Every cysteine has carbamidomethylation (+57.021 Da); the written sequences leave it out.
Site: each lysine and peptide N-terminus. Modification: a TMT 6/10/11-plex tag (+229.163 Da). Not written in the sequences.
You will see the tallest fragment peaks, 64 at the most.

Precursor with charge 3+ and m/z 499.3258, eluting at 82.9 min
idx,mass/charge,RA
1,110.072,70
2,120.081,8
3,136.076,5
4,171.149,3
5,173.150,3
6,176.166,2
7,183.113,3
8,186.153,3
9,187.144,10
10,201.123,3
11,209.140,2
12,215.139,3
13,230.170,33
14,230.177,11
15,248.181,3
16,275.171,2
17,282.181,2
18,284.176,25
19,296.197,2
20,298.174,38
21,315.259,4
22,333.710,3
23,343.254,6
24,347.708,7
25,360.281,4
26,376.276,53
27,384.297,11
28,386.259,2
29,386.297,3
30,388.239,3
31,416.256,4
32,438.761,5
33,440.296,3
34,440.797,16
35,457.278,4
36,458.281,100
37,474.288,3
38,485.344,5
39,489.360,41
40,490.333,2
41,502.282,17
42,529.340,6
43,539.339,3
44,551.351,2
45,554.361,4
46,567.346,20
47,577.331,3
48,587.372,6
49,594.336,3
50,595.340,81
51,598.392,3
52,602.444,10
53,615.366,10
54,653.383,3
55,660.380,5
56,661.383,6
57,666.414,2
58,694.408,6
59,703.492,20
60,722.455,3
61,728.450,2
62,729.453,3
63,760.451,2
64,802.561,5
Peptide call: LDHVVTIIK
ID confidence: confident
Monoisotopic mass: 1494.9539 Da | Error: +1.1 ppm | Share of listed intensity explained: 72% | Bonds covered: 8 of 8 | Protein match: Protein arginine N-methyltransferase 1 (PRMT1, Q99873) | Organism: Homo sapiens | Observed mass: 1494.956 Da | Stretches of unproven order: none
Fragment annotation: 458.281 (b_2) | 595.340 (b_3) | 110.072 (imm(H)) | 376.276 (y_1) | 489.360 (y_2) | 298.174 (b_3^2) | 230.170 (intact tag) | 703.492 (y_4) | 567.346 (a_3) | 602.444 (y_3) | 187.144 (internal-TI-CO) | 347.708 (b_4^2) | 343.254 (b_1) | 694.408 (b_4) | 802.561 (y_5) | 438.761 (b_6-H2O^2) | 315.259 (a_1) | 577.331 (b_3-H2O) | 388.239 (b_5-H2O^2) | 201.123 (internal-VT) | 183.113 (internal-VT-H2O) | 215.139 (internal-TI) | 666.414 (a_4)
Further peaks fit a co-eluting peptide: ASNLLLNYK (3+), giving 502.282 (b_3) | 539.339 (y_2) | 615.366 (b_4) | 653.383 (y_3) | 728.450 (b_5)

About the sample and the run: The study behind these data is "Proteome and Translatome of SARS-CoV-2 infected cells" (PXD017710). Source organism: Homo sapiens. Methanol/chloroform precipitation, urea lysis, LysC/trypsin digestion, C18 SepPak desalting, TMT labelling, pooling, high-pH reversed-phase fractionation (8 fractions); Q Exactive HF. Experimental condition: run type: fraction series; material: cells; fraction: 7. Digestion protease: trypsin. MS2 spectra: HCD, acquired on Q Exactive HF.